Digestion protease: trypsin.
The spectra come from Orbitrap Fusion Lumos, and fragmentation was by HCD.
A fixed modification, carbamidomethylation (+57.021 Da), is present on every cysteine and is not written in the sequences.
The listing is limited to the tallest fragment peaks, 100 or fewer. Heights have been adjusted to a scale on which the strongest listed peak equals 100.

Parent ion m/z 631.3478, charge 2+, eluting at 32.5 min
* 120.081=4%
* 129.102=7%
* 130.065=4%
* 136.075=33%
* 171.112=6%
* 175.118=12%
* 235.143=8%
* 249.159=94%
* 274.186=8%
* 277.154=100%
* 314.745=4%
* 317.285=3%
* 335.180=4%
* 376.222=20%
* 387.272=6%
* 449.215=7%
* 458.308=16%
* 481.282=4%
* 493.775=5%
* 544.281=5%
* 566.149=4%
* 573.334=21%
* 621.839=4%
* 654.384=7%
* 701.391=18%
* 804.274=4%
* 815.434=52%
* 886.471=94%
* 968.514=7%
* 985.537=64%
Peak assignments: 175.118 is y1; 274.186 is y2; 387.272 is y3; 458.308 is y4; 573.334 is y5; 701.391 is y6; 815.434 is y7; 886.471 is y8; 985.537 is y9; 277.154 is b2; 376.222 is b3; 968.514 is y9-NH3; 249.159 is a2; 171.112 is internal-VA; 136.075 is immonium Y
Proposed sequence: LYVANQDALVR
ID confidence: confident
Other contenders: -
PTMs: none
Formula: C56H92N16O17
Precursor error: -1.3 ppm
Intensity explained: 88%
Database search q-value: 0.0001
Precursor neutral mass: 1260.681 Da
Residues whose order the peaks leave open: L1-Y2